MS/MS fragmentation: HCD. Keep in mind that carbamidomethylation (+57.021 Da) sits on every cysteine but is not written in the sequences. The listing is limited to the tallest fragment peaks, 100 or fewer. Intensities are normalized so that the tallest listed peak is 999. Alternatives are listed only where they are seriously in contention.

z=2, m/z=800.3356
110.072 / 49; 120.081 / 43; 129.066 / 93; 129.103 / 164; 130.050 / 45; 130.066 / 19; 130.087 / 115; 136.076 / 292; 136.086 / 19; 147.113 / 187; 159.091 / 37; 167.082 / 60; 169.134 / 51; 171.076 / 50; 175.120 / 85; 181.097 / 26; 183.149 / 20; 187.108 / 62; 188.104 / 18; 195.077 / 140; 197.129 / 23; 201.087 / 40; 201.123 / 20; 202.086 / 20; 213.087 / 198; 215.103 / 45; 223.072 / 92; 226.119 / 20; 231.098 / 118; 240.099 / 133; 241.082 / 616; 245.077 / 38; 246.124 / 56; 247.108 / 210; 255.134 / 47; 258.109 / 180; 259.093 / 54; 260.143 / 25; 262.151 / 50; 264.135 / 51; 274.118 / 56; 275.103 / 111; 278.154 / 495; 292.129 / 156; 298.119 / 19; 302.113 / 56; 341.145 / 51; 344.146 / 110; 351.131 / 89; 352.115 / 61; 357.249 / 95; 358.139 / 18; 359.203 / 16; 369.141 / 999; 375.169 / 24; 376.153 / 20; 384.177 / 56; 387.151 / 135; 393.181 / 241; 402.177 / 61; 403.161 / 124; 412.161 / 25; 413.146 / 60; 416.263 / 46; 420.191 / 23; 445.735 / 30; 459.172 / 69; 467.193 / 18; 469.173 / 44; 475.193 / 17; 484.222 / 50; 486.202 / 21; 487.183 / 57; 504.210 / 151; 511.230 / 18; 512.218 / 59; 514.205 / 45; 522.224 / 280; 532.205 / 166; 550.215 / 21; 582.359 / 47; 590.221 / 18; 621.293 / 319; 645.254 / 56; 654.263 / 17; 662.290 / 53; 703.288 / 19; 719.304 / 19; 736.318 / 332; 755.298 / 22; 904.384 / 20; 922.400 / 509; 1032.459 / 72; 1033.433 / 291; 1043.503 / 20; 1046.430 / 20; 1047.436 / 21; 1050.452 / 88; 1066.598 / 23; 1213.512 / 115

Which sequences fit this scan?
EEQYQWDVEDMK [99%]

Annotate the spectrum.
147.113	y(1)
278.154	y(2)
393.181	y(3)
522.224	y(4)
621.293	y(5)
736.318	y(6)
922.400	y(7)
1050.452	y(8)
1213.512	y(9)
259.093	b(2)
387.151	b(3)
550.215	b(4)
129.103	y(1)-H2O
130.087	y(1)-NH3
260.143	y(2)-H2O
375.169	y(3)-H2O
376.153	y(3)-NH3
504.210	y(4)-H2O
904.384	y(7)-H2O
1033.433	y(8)-NH3
662.290	y(10)-H2O(2+)
241.082	b(2)-H2O
369.141	b(3)-H2O
532.205	b(4)-H2O
231.098	a(2)
187.108	internal DV-CO
215.103	internal DV
240.099	internal EQ-H2O
245.077	internal ED
258.109	internal EQ
264.135	internal QY-CO
274.118	internal WD-CO
292.129	internal QY
302.113	internal WD
344.146	internal DVE
420.191	internal QYQ
459.172	internal DVED
136.076	imm(Y)
159.091	imm(W)

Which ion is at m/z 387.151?
That peak, m/z 387.151, is b(3): the first 3 residues (EEQ), charge 1+.

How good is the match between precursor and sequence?
Expected m/z 800.3352; deviation +0.5 ppm.